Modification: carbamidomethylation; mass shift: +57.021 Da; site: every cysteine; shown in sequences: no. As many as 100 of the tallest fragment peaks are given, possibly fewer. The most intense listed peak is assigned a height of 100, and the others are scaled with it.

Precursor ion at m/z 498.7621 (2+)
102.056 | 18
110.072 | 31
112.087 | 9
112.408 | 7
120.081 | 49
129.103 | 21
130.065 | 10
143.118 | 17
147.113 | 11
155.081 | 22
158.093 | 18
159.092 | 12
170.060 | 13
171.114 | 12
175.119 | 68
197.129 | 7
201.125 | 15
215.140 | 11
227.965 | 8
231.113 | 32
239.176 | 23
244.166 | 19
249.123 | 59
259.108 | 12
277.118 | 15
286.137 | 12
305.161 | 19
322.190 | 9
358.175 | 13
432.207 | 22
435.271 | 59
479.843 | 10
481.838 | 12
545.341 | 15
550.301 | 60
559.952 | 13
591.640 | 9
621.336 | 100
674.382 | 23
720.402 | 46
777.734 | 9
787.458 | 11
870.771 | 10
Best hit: EFVADIFR
Match confidence: 0.99
Modified residues: none
Formula: C47H69N11O13
Monoisotopic mass: 995.5076 Da
Intensity explained: 60%
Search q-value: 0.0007
Taxon: Homo sapiens
Observed mass: 995.510 Da
Peak labels:
- 102.056: a1
- 112.087: imm. R-17
- 120.081: imm. F
- 143.118: int VA-28
- 158.093: y1-17
- 171.114: int VA
- 175.119: y1
- 249.123: a2
- 259.108: b2-18
- 277.118: b2
- 305.161: y2-17
- 322.190: y2
- 358.175: b3-18
- 435.271: y3
- 550.301: y4
- 621.336: y5
- 720.402: y6

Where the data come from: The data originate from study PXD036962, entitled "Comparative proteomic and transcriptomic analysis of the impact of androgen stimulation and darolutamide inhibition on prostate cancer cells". The sample under study is from Homo sapiens. The sample: strain: VCaP; material: prostate cancer cell line. The digesting enzyme was trypsin. Fragmentation: HCD; instrument: Q Exactive Plus.